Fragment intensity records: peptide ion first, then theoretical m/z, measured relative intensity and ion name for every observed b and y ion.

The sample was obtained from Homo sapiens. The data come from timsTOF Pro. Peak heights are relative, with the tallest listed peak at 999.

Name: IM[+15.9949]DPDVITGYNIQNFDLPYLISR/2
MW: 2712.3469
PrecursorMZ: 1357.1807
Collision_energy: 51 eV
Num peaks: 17
261.127 554 b2
262.151 999 y2
488.319 607 y4
588.233 607 b5
651.382 324 y5
687.302 648 b6
748.435 729 y6
800.386 526 b7
861.519 621 y7
901.434 324 b8
958.455 580 b9
976.546 364 y8
1121.518 500 b10
1237.658 702 y10
1348.645 486 b12
1365.716 135 y11
1590.747 391 b14

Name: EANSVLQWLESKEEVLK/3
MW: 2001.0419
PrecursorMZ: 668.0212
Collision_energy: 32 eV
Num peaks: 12
488.308 812 y4
617.350 582 y5
694.875 944 y11 2+
745.445 604 y6
751.417 999 y12 2+
800.951 274 y13 2+
822.399 461 b14 2+
844.467 714 y14 2+
901.488 746 y15 2+
961.520 121 y8
1074.604 241 y9
1260.683 230 y10

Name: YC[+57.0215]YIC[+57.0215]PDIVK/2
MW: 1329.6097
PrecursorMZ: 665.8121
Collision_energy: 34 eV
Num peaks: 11
246.181 451 y2
324.101 607 b2
359.265 688 y3
474.292 511 y4
487.165 370 b3
571.345 880 y5
731.376 999 y6
760.279 326 b5
844.460 518 y7
1007.523 947 y8
1167.554 252 y9

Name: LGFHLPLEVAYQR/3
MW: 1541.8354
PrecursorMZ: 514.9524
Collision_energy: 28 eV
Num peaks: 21
269.143 163 y4 2+
303.178 105 y2
318.677 139 y5 2+
455.240 261 b4
466.241 377 y3
488.267 50 y8 2+
503.790 100 b9 2+
537.278 999 y4
568.324 223 b5
613.338 87 y10 2+
636.346 294 y5
665.377 92 b6
715.383 87 y12 2+
765.389 182 y6
778.461 81 b7
878.473 16 y7
907.504 102 b8
975.526 75 y8
1006.572 15 b9
1077.609 37 b10
1088.610 59 y9

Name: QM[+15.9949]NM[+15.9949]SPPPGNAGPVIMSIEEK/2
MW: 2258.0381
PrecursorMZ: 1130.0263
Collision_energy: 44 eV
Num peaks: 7
518.282 500 y4
537.180 999 b4
605.314 856 y5
624.212 771 b5
721.264 742 b6
736.355 614 y6
849.439 728 y7

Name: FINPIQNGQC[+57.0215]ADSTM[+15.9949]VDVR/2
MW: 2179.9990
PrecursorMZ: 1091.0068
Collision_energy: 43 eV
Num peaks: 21
261.160 543 b2
274.187 408 y2
375.203 647 b3
389.214 999 y3
472.255 543 b4
488.283 567 y4
585.340 320 b5
635.318 320 y5
713.398 176 b6
736.366 312 y6
823.398 464 y7
827.441 448 b7
884.462 344 b8
938.425 80 y8
1009.462 488 y9
1169.493 368 y10
1172.552 336 b10
1243.589 208 b11
1354.573 288 y12
1358.616 304 b12
1468.615 80 y13

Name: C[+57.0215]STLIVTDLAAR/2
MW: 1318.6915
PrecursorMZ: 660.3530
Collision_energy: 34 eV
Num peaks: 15
246.156 128 y2
248.070 384 b2
317.193 410 y3
349.118 340 b3
430.277 666 y4
462.202 512 b4
545.304 871 y5
575.286 243 b5
646.352 698 y6
674.354 275 b6
745.420 813 y7
858.504 999 y8
971.588 237 y9
1072.636 141 y10
1159.668 83 y11

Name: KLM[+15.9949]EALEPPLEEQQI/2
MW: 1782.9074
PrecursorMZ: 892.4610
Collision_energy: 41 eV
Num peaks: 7
260.160 999 y2
388.219 109 y3
389.222 815 b3
702.385 500 b6
831.428 282 b7
856.441 543 y7
953.494 271 y8

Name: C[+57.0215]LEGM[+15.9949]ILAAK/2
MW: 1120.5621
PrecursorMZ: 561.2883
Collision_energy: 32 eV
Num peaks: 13
218.150 250 y2
274.122 250 b2
289.187 562 y3
402.271 302 y4
403.165 744 b3
460.186 297 b4
515.355 182 y5
607.221 229 b5
662.391 104 y6
719.412 583 y7
720.305 250 b6
848.455 999 y8
961.539 250 y9

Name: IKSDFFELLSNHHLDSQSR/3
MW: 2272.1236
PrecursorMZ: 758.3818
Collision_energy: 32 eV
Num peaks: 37
242.186 796 b2
262.151 191 y2
329.218 445 b3
390.210 280 y3
421.709 566 y7 2+
444.245 477 b4
477.242 700 y4
490.239 458 y8 2+
547.260 426 y9 2+
590.776 452 y10 2+
591.314 369 b5
592.269 725 y5
647.318 356 y11 2+
647.838 681 b11 2+
703.860 369 y12 2+
705.353 350 y6
716.367 363 b12 2+
738.382 223 b6
768.382 420 y13 2+
784.896 541 b13 2+
841.438 318 b14 2+
841.916 592 y14 2+
842.411 821 y7
867.425 165 b7
898.952 299 b15 2+
915.450 999 y15 2+
972.964 388 y16 2+
979.470 337 y8
980.509 140 b8
1016.480 776 y17 2+
1080.527 547 y18 2+
1093.513 210 y9
1093.593 70 b9
1180.545 286 y10
1180.625 64 b10
1294.668 64 b11
1406.714 64 y12

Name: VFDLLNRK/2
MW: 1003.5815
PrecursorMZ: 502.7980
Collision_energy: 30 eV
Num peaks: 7
247.144 443 b2
362.171 474 b3
417.257 391 y3
530.341 536 y4
643.425 999 y5
758.452 737 y6
905.520 252 y7

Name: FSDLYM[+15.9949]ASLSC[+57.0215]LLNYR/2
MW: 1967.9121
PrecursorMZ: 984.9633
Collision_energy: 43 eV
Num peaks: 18
338.182 885 y2
350.135 885 b3
452.225 840 y3
463.219 795 b4
565.309 590 y4
626.282 851 b5
678.393 659 y5
773.317 931 b6
838.424 999 y6
844.355 568 b7
925.456 806 y7
931.387 363 b8
1038.540 579 y8
1044.471 261 b9
1125.572 897 y9
1196.609 749 y10
1343.645 431 y11
1506.708 295 y12

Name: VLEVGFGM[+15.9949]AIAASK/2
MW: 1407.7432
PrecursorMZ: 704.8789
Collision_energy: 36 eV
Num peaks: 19
213.160 930 b2
234.145 689 y2
305.182 534 y3
342.202 542 b3
376.219 732 y4
441.271 370 b4
489.303 353 y5
498.292 95 b5
560.340 190 y6
645.361 500 b6
702.382 508 b7
707.376 689 y7
764.397 646 y8
849.417 542 b8
911.466 534 y9
968.487 999 y10
1067.555 534 y11
1196.598 560 y12
1309.682 86 y13

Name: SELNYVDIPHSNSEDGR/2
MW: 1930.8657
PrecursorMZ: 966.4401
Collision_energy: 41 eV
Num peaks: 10
232.140 741 y2
444.209 605 b4
607.272 757 b5
764.317 363 y7
821.368 484 b7
901.376 999 y8
934.452 787 b8
998.429 333 y9
1111.513 802 y10
1226.540 151 y11